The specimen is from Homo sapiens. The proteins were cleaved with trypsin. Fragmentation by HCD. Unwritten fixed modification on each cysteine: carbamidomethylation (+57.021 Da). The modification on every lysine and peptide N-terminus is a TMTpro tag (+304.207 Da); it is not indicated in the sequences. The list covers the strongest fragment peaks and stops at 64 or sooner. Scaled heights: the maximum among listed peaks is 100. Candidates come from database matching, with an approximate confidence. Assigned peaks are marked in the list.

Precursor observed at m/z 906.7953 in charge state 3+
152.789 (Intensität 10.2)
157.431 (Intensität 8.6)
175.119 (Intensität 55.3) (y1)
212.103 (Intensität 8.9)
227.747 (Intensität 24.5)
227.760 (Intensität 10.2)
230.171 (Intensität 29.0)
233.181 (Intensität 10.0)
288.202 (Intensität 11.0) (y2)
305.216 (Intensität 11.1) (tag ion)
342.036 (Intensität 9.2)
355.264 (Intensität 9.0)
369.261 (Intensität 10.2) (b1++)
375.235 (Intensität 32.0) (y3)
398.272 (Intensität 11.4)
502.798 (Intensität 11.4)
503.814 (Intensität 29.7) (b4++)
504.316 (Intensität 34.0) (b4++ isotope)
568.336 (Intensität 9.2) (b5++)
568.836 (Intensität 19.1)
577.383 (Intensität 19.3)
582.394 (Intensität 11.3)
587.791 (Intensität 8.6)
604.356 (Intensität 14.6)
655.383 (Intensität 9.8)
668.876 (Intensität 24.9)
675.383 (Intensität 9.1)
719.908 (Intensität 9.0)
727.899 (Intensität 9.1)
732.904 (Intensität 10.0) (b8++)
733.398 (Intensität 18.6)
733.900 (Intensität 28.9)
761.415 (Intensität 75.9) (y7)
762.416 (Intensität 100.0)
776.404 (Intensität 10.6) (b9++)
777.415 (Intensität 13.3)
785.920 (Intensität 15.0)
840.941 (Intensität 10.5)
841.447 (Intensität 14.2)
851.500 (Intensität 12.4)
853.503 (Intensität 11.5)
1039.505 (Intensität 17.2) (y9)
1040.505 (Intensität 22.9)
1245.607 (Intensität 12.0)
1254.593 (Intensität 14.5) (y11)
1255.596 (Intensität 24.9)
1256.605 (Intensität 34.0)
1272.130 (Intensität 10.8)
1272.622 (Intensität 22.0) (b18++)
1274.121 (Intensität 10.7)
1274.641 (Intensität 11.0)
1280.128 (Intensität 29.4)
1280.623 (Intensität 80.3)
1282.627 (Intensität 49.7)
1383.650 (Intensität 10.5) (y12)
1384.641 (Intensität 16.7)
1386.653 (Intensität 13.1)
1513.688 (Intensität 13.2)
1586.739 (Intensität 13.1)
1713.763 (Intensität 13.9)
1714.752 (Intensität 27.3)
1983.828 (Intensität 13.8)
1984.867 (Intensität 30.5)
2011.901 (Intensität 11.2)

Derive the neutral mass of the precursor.
The neutral mass is 2717.364 Da, from (m/z − 1.00728) × 3.

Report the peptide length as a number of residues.
A total of 19 residues.

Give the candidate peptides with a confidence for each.
KGPDEAEESQYDSGIESLR (99%)

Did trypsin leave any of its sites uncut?
Cleavage was missed after K1, for a total of 1.

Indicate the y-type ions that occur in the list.
y1, y2, y3, y7, y9, y11 and y12.

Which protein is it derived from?
NF-kappa-B inhibitor epsilon (NFKBIE, O00221), residues 145 to 163.